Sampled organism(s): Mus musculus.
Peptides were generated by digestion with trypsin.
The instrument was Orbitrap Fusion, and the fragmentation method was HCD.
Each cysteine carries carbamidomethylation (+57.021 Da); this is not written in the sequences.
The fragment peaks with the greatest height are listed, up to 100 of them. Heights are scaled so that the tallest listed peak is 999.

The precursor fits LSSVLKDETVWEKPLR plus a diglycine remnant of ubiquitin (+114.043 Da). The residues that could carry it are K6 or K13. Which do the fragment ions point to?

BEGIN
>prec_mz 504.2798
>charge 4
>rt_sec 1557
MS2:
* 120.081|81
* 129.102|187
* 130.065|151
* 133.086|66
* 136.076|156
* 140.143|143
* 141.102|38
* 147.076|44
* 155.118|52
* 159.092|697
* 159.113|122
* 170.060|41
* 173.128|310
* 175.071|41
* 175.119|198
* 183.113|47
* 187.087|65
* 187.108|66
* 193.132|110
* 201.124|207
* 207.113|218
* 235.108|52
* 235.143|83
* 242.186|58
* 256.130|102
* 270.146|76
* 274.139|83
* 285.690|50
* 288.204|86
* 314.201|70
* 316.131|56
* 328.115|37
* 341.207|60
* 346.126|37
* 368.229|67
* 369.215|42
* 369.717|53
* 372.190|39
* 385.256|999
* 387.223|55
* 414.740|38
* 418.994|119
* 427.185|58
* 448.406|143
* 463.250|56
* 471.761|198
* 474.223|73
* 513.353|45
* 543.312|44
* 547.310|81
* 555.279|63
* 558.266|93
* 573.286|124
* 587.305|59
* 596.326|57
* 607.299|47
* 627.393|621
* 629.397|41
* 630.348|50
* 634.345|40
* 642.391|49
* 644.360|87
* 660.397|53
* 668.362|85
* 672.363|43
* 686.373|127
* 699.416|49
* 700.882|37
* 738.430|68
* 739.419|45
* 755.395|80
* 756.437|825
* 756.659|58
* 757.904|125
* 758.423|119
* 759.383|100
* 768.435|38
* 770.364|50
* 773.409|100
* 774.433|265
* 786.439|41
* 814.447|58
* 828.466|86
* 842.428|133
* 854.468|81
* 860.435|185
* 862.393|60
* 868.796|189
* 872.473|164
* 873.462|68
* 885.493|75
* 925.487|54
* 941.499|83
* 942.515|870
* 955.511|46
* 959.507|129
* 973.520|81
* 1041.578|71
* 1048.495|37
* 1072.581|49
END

The location is K13: LSSVLKDETVWEK(+114.04)PLR. K13 accounts for y6++ at 471.761, y4 at 627.393 and y5 at 756.437, which K6 cannot do.

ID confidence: 0.99
Identified fragments: 147.076 internal SS-CO, 159.092 immonium W, 159.113 internal SV-CO, 173.128 a2, 175.071 internal SS, 175.119 y1, 183.113 b2-H2O, 187.108 internal SV, 193.132 y3++, 201.124 b2, 242.186 internal LK, 256.130 internal SSV-H2O, 270.146 b3-H2O, 274.139 internal SSV, 288.204 y2, 314.201 y4++, 316.131 internal WE, 328.115 internal DET-H2O, 346.126 internal DET, 368.229 y3-NH3, 369.215 b4-H2O, 369.717 y5-H2O++, 372.190 internal EK(+114.04), 385.256 y3, 387.223 b4, 463.250 y6-NH3++, 471.761 y6++, 474.223 internal KDET, 558.266 internal WEK(+114.04), 627.393 y4, 634.345 y15+++, 738.430 y5-H2O, 739.419 y5-NH3, 756.437 y5, 757.904 y11++, 814.447 y12++, 854.468 b8-H2O, 872.473 b8, 925.487 y6-NH3, 942.515 y6, 955.511 b9-H2O, 973.520 b9, 1041.578 y7, 1072.581 b10